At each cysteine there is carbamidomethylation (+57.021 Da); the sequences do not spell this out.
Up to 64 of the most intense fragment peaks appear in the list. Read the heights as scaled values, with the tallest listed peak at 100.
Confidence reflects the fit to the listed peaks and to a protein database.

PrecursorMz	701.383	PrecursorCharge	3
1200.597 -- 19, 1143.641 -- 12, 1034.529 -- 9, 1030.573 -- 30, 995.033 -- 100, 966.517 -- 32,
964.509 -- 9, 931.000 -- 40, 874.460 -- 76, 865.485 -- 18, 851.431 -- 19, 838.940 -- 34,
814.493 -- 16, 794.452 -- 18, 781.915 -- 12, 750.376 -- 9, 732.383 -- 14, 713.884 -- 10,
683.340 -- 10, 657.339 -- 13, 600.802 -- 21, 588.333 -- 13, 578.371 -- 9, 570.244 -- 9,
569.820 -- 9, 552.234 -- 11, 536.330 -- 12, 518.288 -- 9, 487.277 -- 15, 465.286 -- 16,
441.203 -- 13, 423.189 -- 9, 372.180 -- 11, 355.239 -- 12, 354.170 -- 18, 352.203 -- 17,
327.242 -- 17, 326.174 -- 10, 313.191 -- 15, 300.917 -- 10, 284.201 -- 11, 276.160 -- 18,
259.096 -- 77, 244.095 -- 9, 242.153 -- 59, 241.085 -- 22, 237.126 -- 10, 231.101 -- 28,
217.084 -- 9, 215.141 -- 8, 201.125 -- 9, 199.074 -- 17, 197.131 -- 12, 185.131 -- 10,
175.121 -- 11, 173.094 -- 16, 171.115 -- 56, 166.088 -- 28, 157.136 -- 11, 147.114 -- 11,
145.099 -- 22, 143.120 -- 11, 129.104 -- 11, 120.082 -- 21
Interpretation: IGALANVVRDEITTMLEEK, almost certain, 99%
Elemental formula: C90H156N24O31S | Calculated mass: 2101.1089 Da | Explained intensity: 61% | From protein: Phenylalanine--tRNA ligase alpha subunit (pheS, A0AAW9K7Y8) | Location: 59-77 | Species: Carnobacterium maltaromaticum
Fragment matches: 129.104 [y1-H2O+]; 143.120 [a2+]; 147.114 [y1+]; 157.136 [internal AL-CO]; 171.115 [b2+]; 185.131 [internal AL]; 197.131 [internal IT-H2O]; 215.141 [internal IT]; 231.101 [internal EE-CO]; 241.085 [internal EE-H2O]; 242.153 [b3+]; 259.096 [internal EE]; 276.160 [y2+]; 313.191 [internal NVV]; 327.242 [a4+]; 354.170 [internal LEE-H2O]; 355.239 [b4+]; 372.180 [internal LEE]; 518.288 [y4+]; 569.820 [b11++]; 732.383 [y12++]; 750.376 [y6+]; 781.915 [y13++]; 838.940 [y14++]; 851.431 [y7+]; 874.460 [y15++]; 931.000 [y16++]; 964.509 [y8+]; 966.517 [y17++]; 995.033 [y18++]

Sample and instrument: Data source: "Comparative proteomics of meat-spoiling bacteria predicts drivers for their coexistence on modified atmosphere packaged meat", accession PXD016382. Conditions of this sample: material: bacterial cells; medium: meat simulation medium; time: exponential growth phase. Enzyme: trypsin. Which instrument and fragmentation? Q Exactive HF-X and HCD.